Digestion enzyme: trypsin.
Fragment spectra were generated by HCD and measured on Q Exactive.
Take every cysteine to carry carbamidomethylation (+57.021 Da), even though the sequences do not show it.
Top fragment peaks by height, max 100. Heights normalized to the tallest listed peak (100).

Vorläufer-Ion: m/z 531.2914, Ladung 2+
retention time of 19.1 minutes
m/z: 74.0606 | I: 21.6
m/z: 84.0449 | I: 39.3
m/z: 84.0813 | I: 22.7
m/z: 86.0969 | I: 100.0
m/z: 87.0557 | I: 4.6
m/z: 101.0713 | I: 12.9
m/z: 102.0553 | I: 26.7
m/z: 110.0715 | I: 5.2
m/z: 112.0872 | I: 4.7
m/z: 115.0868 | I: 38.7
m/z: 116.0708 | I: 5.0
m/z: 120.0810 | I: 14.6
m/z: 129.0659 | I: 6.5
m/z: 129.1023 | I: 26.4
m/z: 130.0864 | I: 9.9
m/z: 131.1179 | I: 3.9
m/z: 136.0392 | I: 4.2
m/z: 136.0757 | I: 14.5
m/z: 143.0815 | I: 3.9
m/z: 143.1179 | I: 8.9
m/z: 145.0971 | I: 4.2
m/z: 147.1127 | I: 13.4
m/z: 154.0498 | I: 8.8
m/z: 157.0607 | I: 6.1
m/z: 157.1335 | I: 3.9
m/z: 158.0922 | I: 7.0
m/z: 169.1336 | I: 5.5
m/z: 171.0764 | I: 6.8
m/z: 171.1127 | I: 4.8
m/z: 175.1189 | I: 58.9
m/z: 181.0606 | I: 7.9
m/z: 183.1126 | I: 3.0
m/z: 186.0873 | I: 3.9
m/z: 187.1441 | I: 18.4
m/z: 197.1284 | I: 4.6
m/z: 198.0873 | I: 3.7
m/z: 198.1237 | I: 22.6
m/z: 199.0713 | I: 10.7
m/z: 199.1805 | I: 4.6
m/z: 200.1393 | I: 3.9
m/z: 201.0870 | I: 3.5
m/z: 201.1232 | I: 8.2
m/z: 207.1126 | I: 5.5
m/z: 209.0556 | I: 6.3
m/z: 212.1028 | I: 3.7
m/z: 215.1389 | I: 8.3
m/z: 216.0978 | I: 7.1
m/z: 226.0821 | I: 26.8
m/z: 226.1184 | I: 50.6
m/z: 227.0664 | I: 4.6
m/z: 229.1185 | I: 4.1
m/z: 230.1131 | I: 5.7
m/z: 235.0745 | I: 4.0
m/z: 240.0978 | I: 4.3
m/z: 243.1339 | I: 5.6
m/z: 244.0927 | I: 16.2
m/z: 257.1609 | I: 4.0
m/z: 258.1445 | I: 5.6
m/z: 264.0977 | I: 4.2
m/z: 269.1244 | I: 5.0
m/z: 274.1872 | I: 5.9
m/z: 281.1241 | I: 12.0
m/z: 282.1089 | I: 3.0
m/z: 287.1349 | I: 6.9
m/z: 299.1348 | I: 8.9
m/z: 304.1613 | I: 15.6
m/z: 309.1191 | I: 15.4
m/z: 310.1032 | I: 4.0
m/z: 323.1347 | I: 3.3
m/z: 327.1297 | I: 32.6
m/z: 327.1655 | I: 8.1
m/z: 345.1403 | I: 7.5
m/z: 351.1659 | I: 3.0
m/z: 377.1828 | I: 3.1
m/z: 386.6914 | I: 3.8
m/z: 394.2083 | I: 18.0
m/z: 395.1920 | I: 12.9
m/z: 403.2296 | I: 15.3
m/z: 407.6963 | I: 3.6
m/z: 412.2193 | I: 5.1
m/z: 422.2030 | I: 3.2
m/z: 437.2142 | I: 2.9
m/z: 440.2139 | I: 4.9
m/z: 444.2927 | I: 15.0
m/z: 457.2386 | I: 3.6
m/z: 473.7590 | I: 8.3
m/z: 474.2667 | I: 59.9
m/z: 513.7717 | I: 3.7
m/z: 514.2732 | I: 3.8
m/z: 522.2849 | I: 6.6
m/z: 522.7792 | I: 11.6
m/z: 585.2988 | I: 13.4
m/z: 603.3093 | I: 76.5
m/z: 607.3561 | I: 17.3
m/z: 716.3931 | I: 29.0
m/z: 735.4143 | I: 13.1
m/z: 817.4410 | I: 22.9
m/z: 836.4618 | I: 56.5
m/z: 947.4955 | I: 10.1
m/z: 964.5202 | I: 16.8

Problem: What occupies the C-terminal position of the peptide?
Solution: R (arginine).

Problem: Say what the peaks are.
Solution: Imm-T 74.06; Imm-Q-17 84.04; Imm-L/I 86.10; Imm-Q 101.07; Imm-R-17 112.09; Imm-Y 136.08; y1-17 158.09; y1 175.12; a2 198.12; b2 226.12; y2-17 257.16; y2 274.19; b3 327.17; b4-18 437.21; y4 444.29; y8-18^2 473.76; precursor-18^2 522.28; precursor-17^2 522.78; y5 607.36; y6 735.41; y7 836.46; y8-17 947.50; y8 964.52

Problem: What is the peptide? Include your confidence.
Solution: PQTQYGIVR (99%)

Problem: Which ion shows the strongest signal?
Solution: You are looking at Imm-L/I at m/z 86.0969, which corresponds to the immonium ion of leucine or isoleucine.